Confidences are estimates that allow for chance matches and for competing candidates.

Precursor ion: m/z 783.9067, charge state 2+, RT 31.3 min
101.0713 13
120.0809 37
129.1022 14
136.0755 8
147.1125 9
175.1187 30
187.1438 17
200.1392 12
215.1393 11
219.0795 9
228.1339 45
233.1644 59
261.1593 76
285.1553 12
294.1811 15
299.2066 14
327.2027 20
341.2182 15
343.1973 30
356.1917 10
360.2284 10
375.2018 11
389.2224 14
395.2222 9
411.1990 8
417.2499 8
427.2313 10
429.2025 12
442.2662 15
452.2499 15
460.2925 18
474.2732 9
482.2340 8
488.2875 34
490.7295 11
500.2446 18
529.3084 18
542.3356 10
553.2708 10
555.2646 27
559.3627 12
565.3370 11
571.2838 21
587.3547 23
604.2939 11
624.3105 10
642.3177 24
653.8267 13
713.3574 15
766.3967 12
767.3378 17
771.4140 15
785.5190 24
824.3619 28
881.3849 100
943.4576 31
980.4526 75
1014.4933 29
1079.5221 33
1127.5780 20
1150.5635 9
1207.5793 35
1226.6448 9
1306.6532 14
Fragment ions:
101.0713 immonium Q
120.0809 immonium F
175.1187 y1
228.1339 int(VGA)
233.1644 a2
261.1593 b2
327.2027 int(VGAV)
341.2182 int(LVGA)
360.2284 b3
417.2499 b4
460.2925 a5
488.2875 b5
490.7295 y9²⁺
555.2646 y4
559.3627 a6
587.3547 b6
604.2939 y12²⁺
653.8267 y13²⁺
767.3378 y6
824.3619 y7
881.3849 y8
980.4526 y9
1079.5221 y10
1150.5635 y11
1207.5793 y12
1306.6532 y13
Best candidate: FLVGAVVGGPDQHDR
Conf.: 0.99
Lower-ranked matches: none in contention
Molecular formula: C69H107N21O21; Calculated mass: 1565.7950 Da; Mass error: +2.4 ppm; Explained intensity: 58%; Cleavages seen: 10 of 14; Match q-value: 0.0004; Termini: one end was not made by the enzyme; Stretches of unproven order: F1-L2, P10-D11, Q12-D14

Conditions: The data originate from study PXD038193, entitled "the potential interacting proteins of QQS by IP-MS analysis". Sample: Arabidopsis thaliana. Sample conditions: material: anthers; time: flower stage 12-15; genotype: QQS overexpression (35S:QQS-GFP); extract: anti-GFP immunoprecipitation. Digested with trypsin. Measured on LTQ (HCD).